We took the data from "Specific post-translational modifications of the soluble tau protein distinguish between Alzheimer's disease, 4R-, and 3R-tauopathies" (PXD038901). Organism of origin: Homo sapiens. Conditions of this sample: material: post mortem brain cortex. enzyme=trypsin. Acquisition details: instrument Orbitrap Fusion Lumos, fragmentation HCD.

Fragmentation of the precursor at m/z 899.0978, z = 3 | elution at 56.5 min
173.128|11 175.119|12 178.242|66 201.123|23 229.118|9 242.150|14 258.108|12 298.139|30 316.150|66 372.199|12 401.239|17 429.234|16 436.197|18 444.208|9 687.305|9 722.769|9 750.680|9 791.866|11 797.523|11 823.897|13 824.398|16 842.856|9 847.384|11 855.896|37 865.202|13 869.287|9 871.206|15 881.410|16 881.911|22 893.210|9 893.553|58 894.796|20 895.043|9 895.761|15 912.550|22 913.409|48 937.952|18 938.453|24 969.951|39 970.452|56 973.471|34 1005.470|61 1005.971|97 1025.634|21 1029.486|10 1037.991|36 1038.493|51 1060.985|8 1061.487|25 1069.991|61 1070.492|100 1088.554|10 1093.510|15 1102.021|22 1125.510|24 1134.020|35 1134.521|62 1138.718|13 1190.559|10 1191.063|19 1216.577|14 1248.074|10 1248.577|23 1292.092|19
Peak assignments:
y1: 175.12
y3: 436.20
y13^2: 791.87
y14^2: 855.90
y15^2: 913.41
y16^2: 969.95
y17^2: 1005.47
y18^2: 1069.99
y19^2: 1134.02
y20^2: 1190.56
y21^2: 1248.07
b2: 201.12
b3: 316.15
b4: 429.23
y3-CH4SO: 372.20
y6-CH4SO: 687.31
y14-CH4SO^2: 823.90
y14-NH3^2: 847.38
y15-CH4SO^2: 881.41
y16-CH4SO^2: 937.95
y17-CH4SO^2: 973.47
y18-CH4SO^2: 1037.99
y18-H2O^2: 1060.99
y18-NH3^2: 1061.49
y19-CH4SO^2: 1102.02
y19-NH3^2: 1125.51
b3-H2O: 298.14
a2: 173.13
a4: 401.24
int(SDLQ): 444.21
y14-CH4SO^2 13C: 824.40
y15-CH4SO^2 13C: 881.91
y16-CH4SO^2 13C: 938.45
y16^2 13C: 970.45
y17^2 13C: 1005.97
y18-CH4SO^2 13C: 1038.49
y18^2 13C: 1070.49
y19^2 13C: 1134.52
y20^2 13C: 1191.06
y21^2 13C: 1248.58
Sequence: LSDLQEALDQALNYVRDAEDM(ox)NR (0.90)
Neutral mass: 2694.272 Da